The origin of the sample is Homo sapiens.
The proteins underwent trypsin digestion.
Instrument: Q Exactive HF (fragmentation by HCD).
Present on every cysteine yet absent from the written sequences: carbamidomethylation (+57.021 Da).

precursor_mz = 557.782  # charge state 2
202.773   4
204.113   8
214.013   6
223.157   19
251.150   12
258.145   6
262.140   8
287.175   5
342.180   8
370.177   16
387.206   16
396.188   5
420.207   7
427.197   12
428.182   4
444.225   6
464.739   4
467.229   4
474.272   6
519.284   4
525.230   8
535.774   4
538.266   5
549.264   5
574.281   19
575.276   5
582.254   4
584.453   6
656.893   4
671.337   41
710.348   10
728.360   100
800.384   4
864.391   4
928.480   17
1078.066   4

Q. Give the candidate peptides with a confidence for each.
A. WK[+72.0211]GPPGSADK
Confidence in the match: 90%
Alternatives: none in contention

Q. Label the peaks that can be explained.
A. y2 at 262.140, y4 at 420.207, y6 at 574.281, y7 at 671.337, y8 at 728.360, y9 at 928.480, y9^2 at 464.739, b2 at 387.206, b3 at 444.225, y8-18 at 710.348, b2-17 at 370.177, b3-17 at 427.197, prec-17^2 at 549.264, internal-K[+72.0211]G at 258.145, internal-PGSAD at 428.182, internal-PPGSAD at 525.230

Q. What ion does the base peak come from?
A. Peak at m/z 728.360, assigned y8: the last 8 residues (GPPGSADK), charge 1+.

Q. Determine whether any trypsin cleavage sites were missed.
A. Count: 0.

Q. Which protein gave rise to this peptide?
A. Exosome RNA helicase MTR4 (MTREX, P42285), residues 34 to 43.

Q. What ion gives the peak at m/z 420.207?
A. What appears at m/z 420.207 is y4, namely the last 4 residues (SADK), charge 1+.